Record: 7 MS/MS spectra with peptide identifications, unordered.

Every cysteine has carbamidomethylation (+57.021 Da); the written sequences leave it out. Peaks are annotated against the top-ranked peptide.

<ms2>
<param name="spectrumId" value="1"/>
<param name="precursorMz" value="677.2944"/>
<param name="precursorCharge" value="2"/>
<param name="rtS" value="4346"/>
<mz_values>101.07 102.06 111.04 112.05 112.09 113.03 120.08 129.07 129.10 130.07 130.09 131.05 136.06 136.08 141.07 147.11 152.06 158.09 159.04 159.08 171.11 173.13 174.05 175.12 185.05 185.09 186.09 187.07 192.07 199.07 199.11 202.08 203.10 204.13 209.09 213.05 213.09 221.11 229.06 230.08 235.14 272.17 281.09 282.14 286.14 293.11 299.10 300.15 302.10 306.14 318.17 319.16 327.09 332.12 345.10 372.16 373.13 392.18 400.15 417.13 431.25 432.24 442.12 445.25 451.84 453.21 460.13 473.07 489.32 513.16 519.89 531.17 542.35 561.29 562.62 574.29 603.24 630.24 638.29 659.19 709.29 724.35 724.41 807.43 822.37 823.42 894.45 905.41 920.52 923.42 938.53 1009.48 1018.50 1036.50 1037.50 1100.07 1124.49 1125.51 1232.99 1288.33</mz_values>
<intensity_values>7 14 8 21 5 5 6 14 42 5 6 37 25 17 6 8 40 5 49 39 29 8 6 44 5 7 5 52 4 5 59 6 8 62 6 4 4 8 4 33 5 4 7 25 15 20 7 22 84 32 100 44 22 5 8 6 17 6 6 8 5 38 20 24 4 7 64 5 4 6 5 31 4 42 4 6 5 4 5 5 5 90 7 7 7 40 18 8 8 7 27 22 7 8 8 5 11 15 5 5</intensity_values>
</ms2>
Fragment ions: 724.35 (y(6)), 302.10 (internal ADD), 460.13 (b(4)), 204.13 (y(2)), 159.04 (b(1)), 319.16 (y(3)), 561.29 (y(5)), 129.10 (y(1)-H2O), 823.42 (y(7)), 432.24 (y(4)), 131.05 (a(1)), 230.08 (b(2)), 531.17 (b(5)), 1009.48 (y(9)), 327.09 (b(3)-H2O), 442.12 (b(4)-H2O), 894.45 (y(8)), 136.08 (imm(Y)), 373.13 (internal ADDA), 286.14 (internal DAV), 102.06 (imm(E)), 345.10 (b(3)), 147.11 (y(1)), 513.16 (b(5)-H2O), 130.09 (y(1)-NH3), 392.18 (internal VYE), 202.08 (a(2)), 630.24 (b(6))
Hits:
* (+43.01)-DADDAVYELDGK, probability 99%
PTMs: carbamylation on the N-terminus
Order not fixed by the main ion series: none

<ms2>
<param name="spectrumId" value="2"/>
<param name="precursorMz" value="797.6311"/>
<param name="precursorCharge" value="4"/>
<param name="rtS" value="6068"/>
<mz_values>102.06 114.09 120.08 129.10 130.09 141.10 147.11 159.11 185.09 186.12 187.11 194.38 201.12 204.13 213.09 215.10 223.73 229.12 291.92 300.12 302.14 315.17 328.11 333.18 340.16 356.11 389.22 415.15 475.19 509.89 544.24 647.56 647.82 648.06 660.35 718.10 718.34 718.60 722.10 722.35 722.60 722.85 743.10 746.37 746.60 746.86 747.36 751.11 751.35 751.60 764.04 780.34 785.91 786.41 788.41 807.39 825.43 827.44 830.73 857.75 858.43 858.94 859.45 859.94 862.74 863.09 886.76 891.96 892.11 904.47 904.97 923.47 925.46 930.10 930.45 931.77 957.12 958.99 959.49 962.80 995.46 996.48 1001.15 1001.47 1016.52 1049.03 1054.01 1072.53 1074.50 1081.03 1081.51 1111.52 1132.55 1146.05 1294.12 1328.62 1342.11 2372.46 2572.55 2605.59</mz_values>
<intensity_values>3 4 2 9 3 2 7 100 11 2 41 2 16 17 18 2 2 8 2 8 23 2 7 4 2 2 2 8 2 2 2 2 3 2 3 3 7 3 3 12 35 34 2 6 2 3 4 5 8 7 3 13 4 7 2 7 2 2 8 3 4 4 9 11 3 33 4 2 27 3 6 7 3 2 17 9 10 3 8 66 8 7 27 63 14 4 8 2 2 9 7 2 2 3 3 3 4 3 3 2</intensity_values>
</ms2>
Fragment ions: 159.11 (a(2)), 962.80 (y(27)+++), 187.11 (b(2)), 722.60 (y(27)++++ iso1), 722.85 (y(27)++++ iso2), 863.09 (y(24)+++), 892.11 (y(25)+++), 1001.15 (y(28)+++), 302.14 (b(3)), 213.09 (internal DP), 204.13 (y(2)), 930.45 (y(26)+++), 201.12 (internal VE-CO), 780.34 (y(7)), 722.35 (y(27)++++), 185.09 (internal SP), 129.10 (y(1)-H2O), 995.46 (b(28)+++), 415.15 (internal DPDS), 300.12 (internal PDS), 229.12 (internal VE), 830.73 (y(23)+++), 718.34 (b(15)-H2O++), 147.11 (y(1)), 328.11 (internal DPD), 746.37 (y(13)++), 333.18 (y(3)), 130.09 (y(1)-NH3), 102.06 (imm(E)), 764.04 (y(21)+++), 1294.12 (y(24)++), 315.17 (y(3)-H2O), 186.12 (y(2)-H2O), 215.10 (internal VD)
Hits:
* SVDPDSPAEASGLRAQDRIVEVN(+0.98)GVCMEGK, probability 90%
PTMs: deamidation on N23
Order not fixed by the main ion series: S1-V2, A8-E9, A10-D17, R18-N23, G24-M27

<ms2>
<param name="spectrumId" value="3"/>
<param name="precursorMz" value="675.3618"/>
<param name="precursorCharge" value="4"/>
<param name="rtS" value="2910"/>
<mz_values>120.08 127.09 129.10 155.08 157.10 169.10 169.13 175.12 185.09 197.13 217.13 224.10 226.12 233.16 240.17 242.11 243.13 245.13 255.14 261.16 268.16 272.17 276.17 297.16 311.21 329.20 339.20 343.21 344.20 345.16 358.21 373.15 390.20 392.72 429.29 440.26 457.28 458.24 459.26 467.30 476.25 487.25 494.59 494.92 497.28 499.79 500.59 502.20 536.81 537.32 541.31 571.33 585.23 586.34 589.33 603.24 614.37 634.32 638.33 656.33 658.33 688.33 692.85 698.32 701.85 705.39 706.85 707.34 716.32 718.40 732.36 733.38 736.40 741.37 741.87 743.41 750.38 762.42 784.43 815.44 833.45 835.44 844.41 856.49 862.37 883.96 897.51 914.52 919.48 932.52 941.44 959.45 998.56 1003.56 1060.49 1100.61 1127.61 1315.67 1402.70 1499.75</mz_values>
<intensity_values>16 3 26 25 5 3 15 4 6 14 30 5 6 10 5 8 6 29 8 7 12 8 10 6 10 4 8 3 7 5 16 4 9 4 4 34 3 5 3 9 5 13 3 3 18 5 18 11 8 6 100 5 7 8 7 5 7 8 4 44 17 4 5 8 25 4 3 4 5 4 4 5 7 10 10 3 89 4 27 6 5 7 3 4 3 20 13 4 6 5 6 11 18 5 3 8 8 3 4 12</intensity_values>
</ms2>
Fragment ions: 541.31 (y(5)), 750.38 (y(14)++), 656.33 (y(6)), 440.26 (y(4)), 217.13 (internal PF-CO), 245.13 (internal PF), 784.43 (y(7)), 155.08 (internal PG), 701.85 (y(13)++), 883.96 (y(17)++), 500.59 (y(14)+++), 998.56 (y(9)), 658.33 (y(12)++), 120.08 (imm(F)), 358.21 (internal PFL), 169.13 (a(2)), 197.13 (b(2)), 487.25 (internal PFLE), 897.51 (y(8)), 1499.75 (y(14)), 268.16 (internal PGI), 502.20 (internal PSGME), 741.87 (y(14)-H2O++ iso1), 233.16 (internal FL-CO), 741.37 (y(14)-H2O++), 276.17 (internal FK), 390.20 (internal FLE), 1127.61 (y(10)), 634.32 (internal PFLEF), 242.11 (internal PSG), 255.14 (y(2)-NH3), 272.17 (y(2)), 339.20 (internal APGI), 344.20 (b(3)), 261.16 (internal FL), 835.44 (y(16)++), 919.48 (y(18)++), 243.13 (internal LE), 226.12 (internal APG), 185.09 (internal PS), 224.10 (internal PSG-H2O), 157.10 (internal PS-CO), 499.79 (y(9)++), 603.24 (internal PSGMET), 476.25 (internal EFKA), 692.85 (y(13)-H2O++), 932.52 (b(8)), 373.15 (internal PSGM), 175.12 (y(1)), 914.52 (b(8)-H2O), 762.42 (internal PFLEFK), 429.29 (a(4)), 392.72 (y(7)++), 638.33 (y(6)-H2O), 1402.70 (y(13)), 1315.67 (y(12)), 169.10 (internal AP), 457.28 (b(4)), 343.21 (y(3)), 127.09 (internal PG-CO)
Hits:
* VPFLEFKAPGIPSGMETLKDTPAPR, probability 99%
PTMs: none
Order not fixed by the main ion series: V1-P2, E5-K7, G10-I11, G14-M15

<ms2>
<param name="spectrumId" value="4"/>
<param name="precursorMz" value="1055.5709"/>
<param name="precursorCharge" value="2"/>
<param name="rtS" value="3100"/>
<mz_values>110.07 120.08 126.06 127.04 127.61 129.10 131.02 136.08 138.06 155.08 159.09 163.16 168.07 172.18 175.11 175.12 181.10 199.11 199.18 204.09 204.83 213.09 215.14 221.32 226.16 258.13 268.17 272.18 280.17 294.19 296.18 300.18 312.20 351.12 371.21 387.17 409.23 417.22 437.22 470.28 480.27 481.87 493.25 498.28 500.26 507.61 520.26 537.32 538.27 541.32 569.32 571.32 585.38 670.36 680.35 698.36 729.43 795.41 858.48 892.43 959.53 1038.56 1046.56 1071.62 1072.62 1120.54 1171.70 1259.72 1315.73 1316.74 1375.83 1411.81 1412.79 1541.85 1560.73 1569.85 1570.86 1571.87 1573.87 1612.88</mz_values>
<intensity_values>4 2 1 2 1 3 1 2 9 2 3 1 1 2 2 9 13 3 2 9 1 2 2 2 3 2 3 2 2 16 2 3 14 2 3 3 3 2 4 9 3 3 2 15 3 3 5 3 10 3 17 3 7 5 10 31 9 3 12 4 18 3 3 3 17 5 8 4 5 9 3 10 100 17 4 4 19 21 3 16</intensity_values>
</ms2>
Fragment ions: 1412.79 (y(14)), 698.36 (b(6)), 959.53 (y(9)), 569.32 (b(5)), 1541.85 (y(15)), 1072.62 (y(10)), 294.19 (b(3)-H2O), 1612.88 (y(16)), 498.28 (b(4)), 312.20 (b(3)), 181.10 (b(2)-H2O), 858.48 (y(8)), 680.35 (b(6)-H2O), 729.43 (y(7)), 470.28 (a(4)), 175.12 (y(1)), 1171.70 (y(11)), 585.38 (y(5)), 670.36 (a(6)), 1315.73 (y(13)), 199.11 (b(2)), 500.26 (internal LWAE), 795.41 (b(7)), 1046.56 (p-H2O++), 541.32 (a(5)), 300.18 (internal LW), 480.27 (b(4)-H2O), 371.21 (internal LWA), 159.09 (imm(W)), 387.17 (internal WAE), 258.13 (internal WA), 215.14 (internal TL), 155.08 (internal PG)
Hits:
* PTLWAEPGSVITQ(+0.98)GSPVTLR, probability 99%
PTMs: deamidation on Q13
Order not fixed by the main ion series: P1-T2, G8-S9, G14-S15, P16-L19

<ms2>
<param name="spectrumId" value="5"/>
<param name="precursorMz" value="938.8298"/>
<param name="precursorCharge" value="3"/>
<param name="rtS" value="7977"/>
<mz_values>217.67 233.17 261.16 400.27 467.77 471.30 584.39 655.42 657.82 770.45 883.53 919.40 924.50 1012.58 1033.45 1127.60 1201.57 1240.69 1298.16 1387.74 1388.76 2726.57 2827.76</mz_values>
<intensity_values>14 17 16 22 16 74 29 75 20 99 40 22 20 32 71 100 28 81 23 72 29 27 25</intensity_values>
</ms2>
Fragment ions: 1127.60 (y(10)), 770.45 (y(7)), 1240.69 (y(11)), 655.42 (y(6)), 471.30 (y(4)), 1387.74 (y(12)), 1033.45 (b(9)), 883.53 (y(8)), 1012.58 (y(9)), 584.39 (y(5)), 1201.57 (b(11)), 400.27 (y(3)), 657.82 (b(12)++), 233.17 (internal IF-CO), 261.16 (internal IF)
Hits:
* (+43.01)-AFEEAEKNAPAIIFIDELDAIAPKR, probability 99%
PTMs: carbamylation on the N-terminus
Order not fixed by the main ion series: A1-A9, P10-A11, P23-R25

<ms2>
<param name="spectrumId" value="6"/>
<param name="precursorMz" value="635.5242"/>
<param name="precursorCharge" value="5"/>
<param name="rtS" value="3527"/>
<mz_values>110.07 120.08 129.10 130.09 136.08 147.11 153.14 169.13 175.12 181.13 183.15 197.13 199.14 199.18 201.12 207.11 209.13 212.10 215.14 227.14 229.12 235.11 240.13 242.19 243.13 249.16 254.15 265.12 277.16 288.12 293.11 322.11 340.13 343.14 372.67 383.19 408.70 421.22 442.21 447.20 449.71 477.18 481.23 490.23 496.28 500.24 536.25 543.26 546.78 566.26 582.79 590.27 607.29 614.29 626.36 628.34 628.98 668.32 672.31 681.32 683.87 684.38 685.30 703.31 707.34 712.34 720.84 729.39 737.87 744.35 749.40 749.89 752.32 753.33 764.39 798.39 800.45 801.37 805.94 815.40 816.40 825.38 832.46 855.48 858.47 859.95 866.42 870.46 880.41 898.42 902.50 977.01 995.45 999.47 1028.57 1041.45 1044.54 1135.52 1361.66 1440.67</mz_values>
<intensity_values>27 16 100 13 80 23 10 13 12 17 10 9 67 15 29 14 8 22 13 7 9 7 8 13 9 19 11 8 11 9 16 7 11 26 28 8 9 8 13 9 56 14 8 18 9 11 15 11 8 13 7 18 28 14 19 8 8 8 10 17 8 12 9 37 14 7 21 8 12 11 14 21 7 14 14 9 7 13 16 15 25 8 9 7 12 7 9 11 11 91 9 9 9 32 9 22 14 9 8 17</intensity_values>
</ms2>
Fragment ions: 129.10 (y(1)-H2O), 898.42 (y(8)), 136.08 (imm(Y)), 199.14 (a(2)), 449.71 (y(8)++), 703.31 (b(6)), 999.47 (y(9)), 201.12 (internal LS), 607.29 (y(5)), 372.67 (y(6)++), 110.07 (imm(H)), 343.14 (internal PNM), 816.40 (b(7)), 147.11 (y(1)), 212.10 (internal PN), 720.84 (y(13)++), 249.16 (internal IY-CO), 490.23 (b(8)++), 681.32 (b(12)-H2O++), 1440.67 (y(13)), 536.25 (y(4)), 477.18 (internal SDHH), 566.26 (b(5)), 242.19 (internal LK), 801.37 (y(7)), 130.09 (y(1)-NH3), 442.21 (internal PNMV), 215.14 (internal TL), 737.87 (b(13)-H2O++), 500.24 (y(9)++), 277.16 (internal IY), 340.13 (internal SDH), 543.26 (internal PNMVT), 744.35 (y(6)), 880.41 (y(8)-H2O), 672.31 (y(12)++), 288.12 (internal EGT), 243.13 (internal LE), 197.13 (internal TL-H2O), 977.01 (y(18)++), 408.70 (b(7)++), 798.39 (b(7)-H2O), 685.30 (b(6)-H2O), 209.13 (b(2)-H2O), 481.23 (b(8)-H2O++), 546.78 (b(9)++), 1361.66 (b(12)-H2O), 235.11 (b(6)+++), 322.11 (internal SDH-H2O), 227.14 (b(2))
Hits:
* (+42.01)-ALSDHHIYLEGTLLKPNMVTPGHACTQK, probability 99%
PTMs: acetylation on the N-terminus
Order not fixed by the main ion series: A1-L2, S3-H5, G11-K15, N17-V19, C25-Q27

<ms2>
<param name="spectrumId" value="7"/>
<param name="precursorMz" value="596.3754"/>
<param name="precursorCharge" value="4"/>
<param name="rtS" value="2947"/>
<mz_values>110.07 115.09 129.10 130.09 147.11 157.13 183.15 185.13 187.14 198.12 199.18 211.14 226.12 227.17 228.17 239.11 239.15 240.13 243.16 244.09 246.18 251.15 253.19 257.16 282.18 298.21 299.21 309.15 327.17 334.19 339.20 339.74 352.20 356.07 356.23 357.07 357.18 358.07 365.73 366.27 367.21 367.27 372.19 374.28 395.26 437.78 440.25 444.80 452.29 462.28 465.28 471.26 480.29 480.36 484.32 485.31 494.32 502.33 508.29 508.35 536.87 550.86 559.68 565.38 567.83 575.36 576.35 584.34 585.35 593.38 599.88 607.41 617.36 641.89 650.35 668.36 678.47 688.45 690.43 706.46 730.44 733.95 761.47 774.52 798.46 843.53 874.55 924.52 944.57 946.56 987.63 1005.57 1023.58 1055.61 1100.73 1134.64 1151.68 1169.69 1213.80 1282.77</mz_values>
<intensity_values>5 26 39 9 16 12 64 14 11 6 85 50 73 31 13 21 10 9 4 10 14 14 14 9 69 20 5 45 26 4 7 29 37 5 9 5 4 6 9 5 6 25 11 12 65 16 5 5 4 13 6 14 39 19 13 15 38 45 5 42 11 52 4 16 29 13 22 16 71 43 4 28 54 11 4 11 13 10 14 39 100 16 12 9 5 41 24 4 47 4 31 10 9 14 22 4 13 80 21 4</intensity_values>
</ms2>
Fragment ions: 730.44 (y(6)), 199.18 (a(2)), 1169.69 (y(10)), 226.12 (internal PQ), 585.35 (y(10)++), 282.18 (internal PLA), 395.26 (internal LPLA), 183.15 (internal LP-CO), 617.36 (y(5)), 550.86 (b(10)++), 211.14 (internal LP), 944.57 (y(8)), 502.33 (y(4)), 309.15 (internal PQT-H2O), 593.38 (b(5)), 508.35 (internal PLALL), 843.53 (y(7)), 129.10 (y(1)-H2O), 480.29 (internal LKTH), 706.46 (b(6)), 494.32 (b(9)++), 352.20 (internal THL), 227.17 (b(2)), 987.63 (b(9)), 607.41 (b(11)++), 327.17 (internal PQT), 576.35 (b(5)-NH3), 239.11 (internal TH), 1213.80 (b(11)), 298.21 (internal LAL), 565.38 (a(5)), 733.95 (y(13)++), 147.11 (y(1)), 485.31 (y(4)-NH3), 246.18 (y(2)), 185.13 (internal LA), 251.15 (internal HL), 471.26 (internal DQKV), 1055.61 (y(9)-NH3), 678.47 (a(6)), 484.32 (y(4)-H2O), 575.36 (b(5)-H2O), 1151.68 (y(10)-H2O), 228.17 (y(2)-H2O), 761.47 (b(14)-H2O++), 374.28 (y(3)), 157.13 (internal LA-CO), 668.36 (internal PQTLLD), 372.19 (internal DQK), 641.89 (y(11)++), 688.45 (b(6)-H2O), 244.09 (internal DQ), 130.09 (y(1)-NH3), 365.73 (y(6)++), 356.23 (internal QKV), 257.16 (internal QK), 339.20 (internal LPQ), 367.21 (internal KTH), 198.12 (internal PQ-CO), 110.07 (imm(H)), 440.25 (internal LPQT), 334.19 (internal THL-H2O), 357.18 (internal LDQ), 1282.77 (y(11)), 559.68 (y(15)+++), 243.16 (y(4)-NH3++)
Hits:
* LLKTHLPLALLPQTLLDQKVK, probability 99%
PTMs: none
Order not fixed by the main ion series: K3-H5, P7-L8, P12-Q13

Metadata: Sampled organism(s): Homo sapiens. Protease for the digest: trypsin. The technique used to fragment the peptides was HCD.